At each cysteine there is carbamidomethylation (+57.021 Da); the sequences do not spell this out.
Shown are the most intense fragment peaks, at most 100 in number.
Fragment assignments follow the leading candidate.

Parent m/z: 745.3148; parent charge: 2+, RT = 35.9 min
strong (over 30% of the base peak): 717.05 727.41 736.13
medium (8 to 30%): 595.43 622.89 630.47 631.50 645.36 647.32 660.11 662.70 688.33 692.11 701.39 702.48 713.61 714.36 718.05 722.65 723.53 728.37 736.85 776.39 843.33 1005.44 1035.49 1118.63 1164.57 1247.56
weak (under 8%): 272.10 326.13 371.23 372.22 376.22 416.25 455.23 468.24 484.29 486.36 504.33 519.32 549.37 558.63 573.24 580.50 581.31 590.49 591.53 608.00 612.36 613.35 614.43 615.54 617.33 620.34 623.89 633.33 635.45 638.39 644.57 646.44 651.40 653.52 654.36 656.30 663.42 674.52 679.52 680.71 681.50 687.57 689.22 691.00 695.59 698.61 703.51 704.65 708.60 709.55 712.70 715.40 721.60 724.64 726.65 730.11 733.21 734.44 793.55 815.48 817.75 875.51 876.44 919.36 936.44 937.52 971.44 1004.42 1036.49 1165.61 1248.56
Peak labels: y2 +CF = 326.13; y3 +E = 455.23; y5 +CV = 714.36; y6 +E = 843.33; y7 +Q = 971.44; y8 +F = 1118.63; y9 +E = 1247.56; y10++ +K = 688.33; b3 +NKE = 372.22; b4 +F = 519.32; b5 +Q = 647.32; b6 +E = 776.39; b7 +C = 936.44; b8 +V = 1035.49; b9 +E = 1164.57; b7-NH3 = 919.36; precursor-H2O++ = 736.13; y5 13C = 715.40; b8 13C = 1036.49; b9 13C = 1165.61; y9 13C = 1248.56
Candidates: {"NKEFQECVECF": "secure"}
Theoretical neutral mass: 1488.6014 Da
Error: +9.2 ppm
Bonds covered: 9 of 10
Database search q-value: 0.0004
Precursor neutral mass: 1488.615 Da
Specificity: one end was not made by the enzyme
Stretches of unproven order: C10-F11

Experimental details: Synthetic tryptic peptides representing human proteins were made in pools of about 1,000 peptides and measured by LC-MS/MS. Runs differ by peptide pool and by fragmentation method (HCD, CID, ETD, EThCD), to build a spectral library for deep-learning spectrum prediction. Sample conditions: run type: standard; material: synthetic tryptic peptide pool. The instrument in this experiment was Orbitrap Fusion ETD; ions were fragmented by CID. The fragment scans are low resolution (about ±0.5 m/z). These are synthetic peptides, not a digest.